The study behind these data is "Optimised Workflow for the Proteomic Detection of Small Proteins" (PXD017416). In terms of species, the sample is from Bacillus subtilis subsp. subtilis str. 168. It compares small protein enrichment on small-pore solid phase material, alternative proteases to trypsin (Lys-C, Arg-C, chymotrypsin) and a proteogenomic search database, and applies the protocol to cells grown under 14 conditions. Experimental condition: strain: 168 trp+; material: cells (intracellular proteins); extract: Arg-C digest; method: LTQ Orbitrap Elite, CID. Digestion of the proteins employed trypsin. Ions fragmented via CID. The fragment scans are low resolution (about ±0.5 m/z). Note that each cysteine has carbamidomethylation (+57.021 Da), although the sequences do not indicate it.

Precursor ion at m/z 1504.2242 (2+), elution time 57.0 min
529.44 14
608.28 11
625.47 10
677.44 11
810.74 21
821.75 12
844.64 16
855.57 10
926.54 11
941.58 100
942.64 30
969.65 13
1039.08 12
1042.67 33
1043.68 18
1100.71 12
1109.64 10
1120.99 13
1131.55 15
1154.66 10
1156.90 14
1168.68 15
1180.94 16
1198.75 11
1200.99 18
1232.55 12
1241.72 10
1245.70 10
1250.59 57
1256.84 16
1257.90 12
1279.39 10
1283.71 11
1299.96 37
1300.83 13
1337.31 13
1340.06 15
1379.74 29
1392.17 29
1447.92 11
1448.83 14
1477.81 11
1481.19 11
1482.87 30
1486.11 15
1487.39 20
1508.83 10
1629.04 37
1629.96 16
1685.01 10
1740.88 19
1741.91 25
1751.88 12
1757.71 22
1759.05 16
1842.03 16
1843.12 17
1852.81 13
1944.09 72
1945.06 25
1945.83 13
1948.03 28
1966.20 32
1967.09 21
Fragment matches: 529.44 y5, 844.64 y8, 941.58 y9, 1042.67 y10, 1256.84 y12, 1629.04 y16, 1944.09 y18, 1120.99 y21++, 1200.99 y22++, 1448.83 y27++, 608.28 b6, 1250.59 b11, 1379.74 b12, 1508.83 b13, 1751.88 b16, 1852.81 b17, 1966.20 b18, 1482.87 y15-NH3, 1740.88 y17-NH3, 1232.55 b11-H2O, 1948.03 b18-H2O, 942.64 y9 iso1, 1043.68 y10 iso1, 1257.90 y12 iso1, 1629.96 y16 iso1, 1741.91 y17-NH3 iso1, 1945.06 y18 iso1, 1967.09 b18 iso1
Proposed peptide: [Gln->pyro-Glu]-QNPGEVCPAKWEEGGETLTPSLDLVGKI, 0.99
Formula: C132H207N33O45S
Calculated mass: 3006.4645 Da
Error: -10.2 ppm
Matched intensity: 59%
Bond coverage: 13 of 27
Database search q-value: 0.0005
Species: Bacillus subtilis
Measured neutral mass: 3006.434 Da
Residues the ladder does not order: N2-V6, P8-K10, G14-E16, S21-D23, L24-I28